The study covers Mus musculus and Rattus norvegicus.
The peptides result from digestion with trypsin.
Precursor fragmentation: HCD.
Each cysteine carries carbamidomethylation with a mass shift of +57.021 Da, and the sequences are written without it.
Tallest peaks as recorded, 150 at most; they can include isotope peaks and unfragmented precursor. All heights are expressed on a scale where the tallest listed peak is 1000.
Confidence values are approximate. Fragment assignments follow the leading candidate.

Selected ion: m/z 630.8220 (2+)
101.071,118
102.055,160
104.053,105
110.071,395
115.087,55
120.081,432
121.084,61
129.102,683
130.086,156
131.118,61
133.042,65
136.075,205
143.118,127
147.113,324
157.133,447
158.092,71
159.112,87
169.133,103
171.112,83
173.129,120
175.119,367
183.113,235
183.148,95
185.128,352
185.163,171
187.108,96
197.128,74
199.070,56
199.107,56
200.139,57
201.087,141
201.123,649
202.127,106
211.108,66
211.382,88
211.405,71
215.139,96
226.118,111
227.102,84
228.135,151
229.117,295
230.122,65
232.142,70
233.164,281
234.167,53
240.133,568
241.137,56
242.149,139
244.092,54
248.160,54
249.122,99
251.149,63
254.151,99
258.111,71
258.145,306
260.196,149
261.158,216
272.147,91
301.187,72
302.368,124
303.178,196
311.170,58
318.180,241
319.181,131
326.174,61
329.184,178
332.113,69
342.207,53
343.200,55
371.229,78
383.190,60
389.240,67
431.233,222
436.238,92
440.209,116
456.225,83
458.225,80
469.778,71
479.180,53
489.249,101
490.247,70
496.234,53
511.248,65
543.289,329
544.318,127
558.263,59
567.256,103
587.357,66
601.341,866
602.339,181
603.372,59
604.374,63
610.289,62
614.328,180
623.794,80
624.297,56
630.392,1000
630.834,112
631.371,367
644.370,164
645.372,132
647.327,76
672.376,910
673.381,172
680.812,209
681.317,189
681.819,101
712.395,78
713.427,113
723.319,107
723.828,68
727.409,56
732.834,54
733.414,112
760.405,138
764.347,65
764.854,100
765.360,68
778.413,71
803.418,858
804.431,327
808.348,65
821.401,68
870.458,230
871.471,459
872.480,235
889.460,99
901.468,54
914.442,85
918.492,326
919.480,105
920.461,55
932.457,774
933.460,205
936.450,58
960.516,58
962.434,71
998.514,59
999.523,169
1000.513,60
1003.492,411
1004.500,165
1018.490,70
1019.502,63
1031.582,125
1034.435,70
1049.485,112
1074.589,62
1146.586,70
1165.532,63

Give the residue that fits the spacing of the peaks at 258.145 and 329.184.
The distance between the peaks is 71.039, which fits the residue mass of alanine (A), 71.037.

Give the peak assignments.
imm(Q) = 101.071; imm(E) = 102.055; imm(M) = 104.053; y1-NH3 = 158.092; y1 = 175.119; y2 = 232.142; b3-H2O = 240.133; b3-H2O 13C = 241.137; internal-AGL = 242.149; b3 = 258.145; a4 = 301.187; y3 = 303.178; b4-H2O = 311.170; b4 = 329.184; y4 = 431.233; b5-H2O = 440.209; b5 = 458.225; y5 = 544.318; y6 = 601.341; y6 13C = 602.339; y7 = 672.376; y7 13C = 673.381; y8 = 803.418; y8 13C = 804.431; y9-H2O = 914.442; y9 = 932.457; y9 13C = 933.460; y10 = 1003.492; y10 13C = 1004.500

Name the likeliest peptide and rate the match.
GSLAEMAGLQAGR
Match confidence: confident, 99%
Probable second peptide in the scan: SPEHQPSAMSLLAPPSSR (3+), giving y5 = 543.289; y6 = 614.328; y7 = 727.409; b11 = 1165.532